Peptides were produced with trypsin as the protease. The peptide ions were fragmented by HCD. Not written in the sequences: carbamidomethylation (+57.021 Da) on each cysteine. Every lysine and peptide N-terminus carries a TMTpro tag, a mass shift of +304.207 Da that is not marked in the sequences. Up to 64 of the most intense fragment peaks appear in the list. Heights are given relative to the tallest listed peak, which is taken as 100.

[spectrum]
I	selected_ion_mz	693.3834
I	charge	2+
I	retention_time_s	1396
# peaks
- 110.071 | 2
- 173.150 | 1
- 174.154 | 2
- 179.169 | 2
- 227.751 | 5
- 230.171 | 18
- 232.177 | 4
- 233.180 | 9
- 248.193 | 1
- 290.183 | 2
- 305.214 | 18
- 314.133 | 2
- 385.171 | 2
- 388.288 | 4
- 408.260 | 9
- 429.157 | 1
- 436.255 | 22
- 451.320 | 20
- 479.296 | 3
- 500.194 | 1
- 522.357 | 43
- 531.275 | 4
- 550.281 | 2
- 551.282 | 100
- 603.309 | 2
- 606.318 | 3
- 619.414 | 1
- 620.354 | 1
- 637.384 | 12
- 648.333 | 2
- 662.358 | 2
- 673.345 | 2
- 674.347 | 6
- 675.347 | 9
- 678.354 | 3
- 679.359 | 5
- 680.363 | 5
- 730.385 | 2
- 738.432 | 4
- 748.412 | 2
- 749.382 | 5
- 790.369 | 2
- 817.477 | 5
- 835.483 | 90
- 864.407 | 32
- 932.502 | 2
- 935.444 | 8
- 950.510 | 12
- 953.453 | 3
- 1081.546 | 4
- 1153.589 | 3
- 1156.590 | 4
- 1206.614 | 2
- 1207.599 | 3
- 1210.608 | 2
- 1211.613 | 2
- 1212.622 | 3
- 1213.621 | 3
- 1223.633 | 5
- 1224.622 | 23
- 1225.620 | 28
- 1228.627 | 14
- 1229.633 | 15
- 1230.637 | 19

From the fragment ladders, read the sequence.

The precursor m/z of 693.3834 at charge 2+ translates to a neutral mass of 1384.752 Da.

y-ion series, C-terminus onward, starting at 19.018 (water plus a proton):
y1 451.320: +432.302 = K(+304.21)
y2 522.357: +71.037 = A
y3 637.384: +115.027 = D
y4 738.432: +101.048 = T
y5 835.483: +97.051 = P
y6 950.510: +115.027 = D
Difference between MH+ and the last y ion: 435.25 = M with the terminal +304.21

b series, N-terminal end first, starting from the mass of a proton (1.007):
b1 436.255: +435.248 = M with the terminal +304.21
b2 551.282: +115.027 = D
b3 648.333: +97.051 = P
b4 749.382: +101.049 = T
b5 864.407: +115.025 = D
b6 935.444: +71.037 = A
MH+ less water exceeds the last b ion by 432.30, corresponding to K(+304.21)

Matched to MDPTDAK, 1384.752 Da calc.

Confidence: 0.99
Explained peaks: 305.214 tag ion; 314.133 int(DPT); 385.171 int(PTDA); 408.260 a1; 436.255 b1; 451.320 y1; 522.357 y2; 551.282 b2; 620.354 y3-NH3; 637.384 y3; 648.333 b3; 738.432 y4; 749.382 b4; 817.477 y5-H2O; 835.483 y5; 864.407 b5; 932.502 y6-H2O; 935.444 b6; 950.510 y6